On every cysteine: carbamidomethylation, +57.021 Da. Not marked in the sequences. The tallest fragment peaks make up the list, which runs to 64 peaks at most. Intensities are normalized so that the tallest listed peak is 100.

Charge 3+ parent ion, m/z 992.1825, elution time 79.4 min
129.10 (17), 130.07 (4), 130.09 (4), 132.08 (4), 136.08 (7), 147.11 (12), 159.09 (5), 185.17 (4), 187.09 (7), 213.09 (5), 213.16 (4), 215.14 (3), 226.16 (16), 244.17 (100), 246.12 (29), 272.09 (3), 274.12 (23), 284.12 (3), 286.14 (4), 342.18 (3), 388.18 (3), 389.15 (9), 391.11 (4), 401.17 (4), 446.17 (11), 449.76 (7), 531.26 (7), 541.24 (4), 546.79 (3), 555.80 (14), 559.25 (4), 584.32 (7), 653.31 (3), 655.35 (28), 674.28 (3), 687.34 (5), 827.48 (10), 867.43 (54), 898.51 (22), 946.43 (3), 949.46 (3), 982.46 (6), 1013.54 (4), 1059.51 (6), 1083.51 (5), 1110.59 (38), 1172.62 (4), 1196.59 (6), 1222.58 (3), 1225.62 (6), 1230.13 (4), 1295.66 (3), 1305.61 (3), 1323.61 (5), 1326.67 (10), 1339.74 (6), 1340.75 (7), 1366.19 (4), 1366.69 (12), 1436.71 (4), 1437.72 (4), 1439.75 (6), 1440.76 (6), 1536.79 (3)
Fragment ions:
y2 244.17
y10 1110.59
a2 246.12
b2 274.12
y8 898.51
y1-H2O 129.10
y2-H2O 226.16
y10++ 555.80
y1 147.11
b25++ 13C 1366.69
b4 446.17
y7 827.48
y12 1326.67
b3 389.15
PSRKD internal 584.32
y8++ 449.76
a5 531.26
immonium Y 136.08
y13 13C 1440.76
y11 1225.62
b10 1059.51
y13 1439.75
b12 1323.61
immonium W 159.09
DP internal 213.09
DGLD internal 401.17
b25++ 1366.19
b13 13C 1437.72
LV internal 213.16
LV-CO internal 185.17
b5 559.25
DGL internal 286.14
b13 1436.71
y1-NH3 130.09
b5-H2O 541.24
y9 1013.54
DSGK internal 388.18
TL internal 215.14
b9 946.43
y10-H2O++ 546.79
b6 674.28
b12-H2O++ 653.31
b12-H2O 1305.61
b11 1222.58
PDA internal 284.12
Interpretation: SWDGLDSGKLYTLVLTDPDAPSRKDPK (confidence 0.99)
Modifications: none
Protein match: Phosphatidylethanolamine-binding protein 1 (PEBP1, P30086)
Position in protein: 54-80
Taxon: Homo sapiens
Precursor neutral mass: 2973.526 Da
Order not fixed by the main ion series: S1-W2, S7-K9, P21-D25

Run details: Material from Homo sapiens was analysed. Sample conditions: clinical group: histologically normal; time: fetal; material: liver; extract: basic reversed-phase peptide fractionation; method: basic reversed-phase fractionation, LTQ Orbitrap Elite; fraction: 19. Dissociation method: HCD.